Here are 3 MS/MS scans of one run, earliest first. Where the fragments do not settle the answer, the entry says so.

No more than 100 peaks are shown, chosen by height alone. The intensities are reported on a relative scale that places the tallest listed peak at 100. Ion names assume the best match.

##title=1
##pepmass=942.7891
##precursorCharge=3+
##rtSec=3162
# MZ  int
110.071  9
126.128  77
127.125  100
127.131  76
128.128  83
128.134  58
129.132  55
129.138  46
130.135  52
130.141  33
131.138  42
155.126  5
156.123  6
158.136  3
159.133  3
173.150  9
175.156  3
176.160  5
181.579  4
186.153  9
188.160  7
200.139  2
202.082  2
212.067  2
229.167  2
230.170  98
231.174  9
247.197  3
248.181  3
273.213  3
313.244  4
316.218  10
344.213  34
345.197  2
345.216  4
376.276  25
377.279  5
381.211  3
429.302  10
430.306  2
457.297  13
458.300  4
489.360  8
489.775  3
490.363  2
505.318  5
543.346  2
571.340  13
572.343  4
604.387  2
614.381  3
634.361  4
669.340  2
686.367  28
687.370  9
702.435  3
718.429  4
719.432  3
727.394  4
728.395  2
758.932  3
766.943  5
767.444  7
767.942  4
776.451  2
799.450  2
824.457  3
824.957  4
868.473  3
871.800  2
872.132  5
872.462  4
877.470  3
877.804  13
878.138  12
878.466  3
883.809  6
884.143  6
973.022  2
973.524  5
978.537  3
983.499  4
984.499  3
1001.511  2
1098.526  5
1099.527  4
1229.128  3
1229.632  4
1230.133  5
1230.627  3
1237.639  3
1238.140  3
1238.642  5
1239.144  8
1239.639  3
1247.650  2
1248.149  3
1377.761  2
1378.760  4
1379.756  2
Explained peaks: 376.28: y1 +K[TMT6plex]; 505.32: y2 +E; 634.36: y3 +E; 978.54: y6 +STR; 489.78: y6++; 344.21: b1 +[TMT6plex]-N; 457.30: b2 +L; 571.34: b3 +N; 686.37: b4 +D; 799.45: b5 +I; 766.94: y9-H3PO4++; 824.46: y10-H3PO4++; 669.34: b4-NH3; 868.47: b6-H3PO4; 983.50: b7-H3PO4; 1098.53: b8-H3PO4; 316.22: a1; 429.30: a2; 543.35: a3; 230.17: intact tag; 126.13: tag reporter; 127.13: tag reporter; 127.13: tag reporter; 128.13: tag reporter; 128.13: tag reporter; 129.13: tag reporter; 129.14: tag reporter; 130.14: tag reporter; 130.14: tag reporter; 131.14: tag reporter; 231.17: intact tag iso1; 345.22: b1 iso1; 377.28: y1 iso1; 430.31: a2 iso1; 458.30: b2 iso1; 572.34: b3 iso1; 687.37: b4 iso1; 767.44: y9-H3PO4++ iso1; 767.94: y9-H3PO4++ iso2; 824.96: y10-H3PO4++ iso1; 984.50: b7-H3PO4 iso1; 1099.53: b8-H3PO4 iso1
Rank 1: [TMT6plex]-NLNDIS[Phospho]DDNK[TMT6plex]T[Phospho]STREEK[TMT6plex]
Confidence in the match: fairly confident
Alternatives: [TMT6plex]-NLNDIS[Phospho]DDNK[TMT6plex]TS[Phospho]TREEK[TMT6plex], doubtful
The peaks do not settle the modification site.
Chemical formula: C102[13C]12H193N28[15N]3O47P2
Calculated monoisotopic mass: 2825.3454 Da
Neutral mass: 2825.345 Da

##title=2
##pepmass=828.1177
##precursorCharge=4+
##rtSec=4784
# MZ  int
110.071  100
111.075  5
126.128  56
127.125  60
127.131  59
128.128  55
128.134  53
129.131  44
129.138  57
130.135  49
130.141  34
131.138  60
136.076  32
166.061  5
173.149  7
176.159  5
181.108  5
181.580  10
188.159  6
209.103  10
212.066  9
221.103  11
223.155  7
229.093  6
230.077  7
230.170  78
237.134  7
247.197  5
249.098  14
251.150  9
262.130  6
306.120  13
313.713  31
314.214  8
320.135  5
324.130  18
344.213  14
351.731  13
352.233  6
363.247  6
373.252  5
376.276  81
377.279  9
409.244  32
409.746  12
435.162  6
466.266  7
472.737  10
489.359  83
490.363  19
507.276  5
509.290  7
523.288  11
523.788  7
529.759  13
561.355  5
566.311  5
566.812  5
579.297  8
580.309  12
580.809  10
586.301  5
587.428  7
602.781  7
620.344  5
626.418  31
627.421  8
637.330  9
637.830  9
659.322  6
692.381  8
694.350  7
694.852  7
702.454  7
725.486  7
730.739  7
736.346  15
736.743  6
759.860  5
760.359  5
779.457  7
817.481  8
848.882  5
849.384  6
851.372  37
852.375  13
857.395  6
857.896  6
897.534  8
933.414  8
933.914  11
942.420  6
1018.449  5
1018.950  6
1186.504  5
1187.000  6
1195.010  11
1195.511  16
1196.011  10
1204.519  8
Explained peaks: 376.28: y1 +K[TMT6plex]; 489.36: y2 +L; 626.42: y3 +H; 313.71: y3++; 725.49: y4 +V; 363.25: y4++; 897.53: y6 +GD; 344.21: b1 +[TMT6plex]-N; 507.28: b2 +Y; 736.35: b4 +ND; 851.37: b5 +D; 602.78: b8-H3PO4++; 659.32: b9-H3PO4++; 759.86: b11-H3PO4++; 942.42: b14-H3PO4++; 223.16: int. HL-CO; 230.08: int. ND; 237.13: int. VH; 251.15: int. HL; 110.07: imm H; 136.08: imm Y; 230.17: intact tag; 126.13: tag reporter; 127.13: tag reporter; 127.13: tag reporter; 128.13: tag reporter; 128.13: tag reporter; 129.13: tag reporter; 129.14: tag reporter; 130.14: tag reporter; 130.14: tag reporter; 131.14: tag reporter; 111.08: imm H iso1; 314.21: y3++ iso1; 377.28: y1 iso1; 490.36: y2 iso1; 627.42: y3 iso1; 760.36: b11-H3PO4++ iso1; 852.38: b5 iso1
Rank 1: [TMT6plex]-NYNDDQRS[Phospho]LSNYSDTSY[Phospho]GDVHLK[TMT6plex]
Confidence in the match: tentative
Alternatives: [TMT6plex]-NYNDDQRS[Phospho]LSNYSDT[Phospho]SYGDVHLK[TMT6plex], doubtful; [TMT6plex]-NYNDDQRS[Phospho]LSNYSDTS[Phospho]YGDVHLK[TMT6plex], doubtful; [TMT6plex]-NYNDDQRS[Phospho]LSNYS[Phospho]DTSYGDVHLK[TMT6plex], doubtful
The peaks do not settle the modification site.
Neutral mass: 3308.442 Da

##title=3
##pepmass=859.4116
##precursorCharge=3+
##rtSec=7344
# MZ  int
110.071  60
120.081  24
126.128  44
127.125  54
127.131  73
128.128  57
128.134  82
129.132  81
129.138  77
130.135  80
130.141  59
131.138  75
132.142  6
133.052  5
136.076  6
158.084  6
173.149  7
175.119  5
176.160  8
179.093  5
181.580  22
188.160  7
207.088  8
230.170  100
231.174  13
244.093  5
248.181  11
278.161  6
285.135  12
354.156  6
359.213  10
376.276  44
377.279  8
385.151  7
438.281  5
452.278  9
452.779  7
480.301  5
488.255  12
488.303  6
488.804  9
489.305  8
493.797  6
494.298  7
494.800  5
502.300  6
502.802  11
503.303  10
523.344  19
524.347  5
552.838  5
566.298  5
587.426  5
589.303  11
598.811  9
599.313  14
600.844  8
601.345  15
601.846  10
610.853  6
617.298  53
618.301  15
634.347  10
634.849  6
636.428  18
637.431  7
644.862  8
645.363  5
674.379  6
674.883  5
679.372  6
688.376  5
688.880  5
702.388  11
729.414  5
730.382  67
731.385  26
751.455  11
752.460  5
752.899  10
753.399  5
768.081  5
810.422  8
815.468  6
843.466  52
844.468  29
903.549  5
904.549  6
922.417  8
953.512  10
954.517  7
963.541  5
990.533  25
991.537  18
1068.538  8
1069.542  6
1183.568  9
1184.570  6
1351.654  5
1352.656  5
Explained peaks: 376.28: y1 +K[TMT6plex]; 523.34: y2 +F; 636.43: y3 +L; 751.46: y4 +D; 953.51: y6 +SD; 1068.54: y7 +D; 1183.57: y8 +D; 359.21: b1 +[TMT6plex]-E; 488.26: b2 +E; 617.30: b3 +E; 730.38: b4 +I; 843.47: b5 +I; 990.53: b6 +F; 1351.65: y10-H3PO4; 598.81: b8-H3PO4++; 589.30: a3; 702.39: a4; 815.47: a5; 285.14: int. FH; 110.07: imm H; 120.08: imm F; 230.17: intact tag; 126.13: tag reporter; 127.13: tag reporter; 127.13: tag reporter; 128.13: tag reporter; 128.13: tag reporter; 129.13: tag reporter; 129.14: tag reporter; 130.14: tag reporter; 130.14: tag reporter; 131.14: tag reporter; 132.14: tag reporter iso1; 231.17: intact tag iso1; 377.28: y1 iso1; 524.35: y2 iso1; 618.30: b3 iso1; 637.43: y3 iso1; 731.39: b4 iso1; 752.46: y4 iso1; 844.47: b5 iso1; 954.52: y6 iso1; 991.54: b6 iso1; 1069.54: y7 iso1; 1184.57: y8 iso1; 1352.66: y10-H3PO4 iso1
Rank 1: [TMT6plex]-EEEIIFHS[Phospho]VDDSDDLFK[TMT6plex]
Confidence in the match: confident
Chemical formula: C106[13C]8H173N22[15N]2O41P
Calculated monoisotopic mass: 2575.2137 Da
Neutral mass: 2575.213 Da

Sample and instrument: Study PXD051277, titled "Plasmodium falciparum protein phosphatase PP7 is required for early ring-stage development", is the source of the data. The specimen is from Plasmodium falciparum 3D7. Saponin-lysed schizont pellets, urea lysis, LysC/trypsin digestion, TMT10plex labelling and pooling, SMOAC (TiO2 then Fe-NTA) phosphopeptide enrichment, basic reversed-phase fractionation; Orbitrap Eclipse with HCD MS2 or SPS-MS3 acquisition. Experimental condition: strain: 3D7 DiCre PP7-HA:loxP; material: schizonts (saponin-lysed parasite pellet); medium: RPMI 1640 with Albumax II in human erythrocytes; extract: SMOAC phosphopeptide enrichment, basic reversed-phase fractionation; tmt channels: vehicle (DMSO) vs rapamycin-induced PP7 disruption, 5 each; fraction: fraction 4. Digest: trypsin. Fragmentation was carried out by HCD, with Orbitrap Eclipse as the instrument.